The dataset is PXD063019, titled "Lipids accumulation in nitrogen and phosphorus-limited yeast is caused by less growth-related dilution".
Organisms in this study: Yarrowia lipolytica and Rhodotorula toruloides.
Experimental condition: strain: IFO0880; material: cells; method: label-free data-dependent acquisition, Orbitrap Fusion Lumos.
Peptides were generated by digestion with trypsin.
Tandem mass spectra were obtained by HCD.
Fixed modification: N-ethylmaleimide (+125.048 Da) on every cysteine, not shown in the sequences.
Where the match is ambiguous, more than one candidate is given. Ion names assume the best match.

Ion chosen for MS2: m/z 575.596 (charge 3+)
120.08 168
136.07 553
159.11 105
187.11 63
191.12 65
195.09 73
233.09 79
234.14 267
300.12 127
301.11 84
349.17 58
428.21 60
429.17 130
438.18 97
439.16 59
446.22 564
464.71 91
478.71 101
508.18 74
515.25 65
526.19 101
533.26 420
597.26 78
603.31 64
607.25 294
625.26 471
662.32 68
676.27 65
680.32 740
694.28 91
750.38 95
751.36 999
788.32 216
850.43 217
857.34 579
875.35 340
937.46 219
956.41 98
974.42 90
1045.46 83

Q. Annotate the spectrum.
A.
234.14	y2
349.17	y3
446.22	y4
533.26	y5
680.32	y6
751.36	y7
850.43	y8
937.46	y9
195.09	b2
439.16	b4
526.19	b5
625.26	b6
788.32	b7
875.35	b8
438.18	b8++
974.42	b9
1045.46	b10
428.21	y4-H2O
515.25	y5-H2O
662.32	y6-H2O
508.18	b5-H2O
607.25	b6-H2O
857.34	b8-H2O
429.17	b8-H2O++
956.41	b9-H2O
478.71	b9-H2O++
597.26	a6
159.11	SV-CO internal
187.11	SV internal
300.12	SPD internal
120.08	imm F
136.07	imm Y

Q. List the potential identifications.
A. GHEDSVYSVAFSPDSK, almost certain

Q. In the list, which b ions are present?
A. b2, b4, b5, b6, b7, b8, b9 and b10.